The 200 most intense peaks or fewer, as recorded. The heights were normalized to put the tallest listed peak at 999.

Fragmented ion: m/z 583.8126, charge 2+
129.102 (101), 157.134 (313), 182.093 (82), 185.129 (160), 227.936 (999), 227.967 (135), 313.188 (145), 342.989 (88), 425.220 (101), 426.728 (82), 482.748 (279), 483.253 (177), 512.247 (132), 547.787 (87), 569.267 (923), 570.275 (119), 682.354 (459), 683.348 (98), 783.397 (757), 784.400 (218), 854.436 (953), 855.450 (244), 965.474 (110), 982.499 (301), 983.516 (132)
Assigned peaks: y8 (854.436); y5 (569.267); y7 (783.397); y6 (682.354); a2 (157.134); y9 (982.499); y9-H2O^2 (482.748); y7+i (784.400); y9-H2O^2+i (483.253); b2 (185.129); b3 (313.188); y4 (512.247); y5+i (570.275); y9-NH3 (965.474); y3 (425.220)
Match: ALQATIGSSYR
Confidence in the match: 0.99
Modifications: none; Share of listed intensity explained: 72%; Cleavages seen: 7 of 10; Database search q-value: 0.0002; Observed mass: 1165.611 Da; Residues the ladder does not order: A1-L2, S9-R11

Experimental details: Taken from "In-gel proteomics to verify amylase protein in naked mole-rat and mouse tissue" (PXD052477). Organisms in this study: Mus musculus and Heterocephalus glaber. Recorded for this sample: extract: in-gel tryptic digest. Digestion: trypsin. Peptides were fragmented with HCD and the spectra were recorded on Orbitrap Exploris 480.